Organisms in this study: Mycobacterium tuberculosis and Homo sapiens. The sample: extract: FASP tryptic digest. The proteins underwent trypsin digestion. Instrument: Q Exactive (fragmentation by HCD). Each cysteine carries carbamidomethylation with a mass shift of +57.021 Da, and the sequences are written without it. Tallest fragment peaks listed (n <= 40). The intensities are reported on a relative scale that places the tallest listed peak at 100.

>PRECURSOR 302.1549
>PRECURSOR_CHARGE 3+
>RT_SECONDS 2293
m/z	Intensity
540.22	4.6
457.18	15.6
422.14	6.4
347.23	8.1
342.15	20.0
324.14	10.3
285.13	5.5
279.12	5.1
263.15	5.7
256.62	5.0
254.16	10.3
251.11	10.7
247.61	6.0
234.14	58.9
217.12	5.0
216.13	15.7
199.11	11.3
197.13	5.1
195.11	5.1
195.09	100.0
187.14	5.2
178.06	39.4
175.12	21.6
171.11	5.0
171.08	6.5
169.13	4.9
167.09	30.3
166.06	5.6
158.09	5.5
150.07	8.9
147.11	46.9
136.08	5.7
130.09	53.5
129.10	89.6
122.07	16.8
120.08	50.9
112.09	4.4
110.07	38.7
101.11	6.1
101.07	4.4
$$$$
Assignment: GHFDTLSK
Chance of being right: 0.99
PTMs: none | Molecular formula: C40H61N11O13 | Calculated mass: 903.4450 Da | Explained intensity: 73% | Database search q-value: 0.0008 | Protein: Protein S100-A12 (S100A12, P80511) | Protein's organism: Homo sapiens | Neutral mass: 903.443 Da | Order not fixed by the main ion series: G1-H2
Matched peaks: [(101.11, "immonium K"), (110.07, "immonium H"), (120.08, "immonium F"), (129.10, "y1-18"), (130.09, "y1-17"), (147.11, "y1"), (167.09, "a2"), (195.09, "b2"), (216.13, "y2-18"), (217.12, "y2-17"), (234.14, "y2"), (285.13, "HF internal"), (324.14, "b3-18"), (342.15, "b3"), (347.23, "y3"), (457.18, "b4"), (540.22, "b5-18")]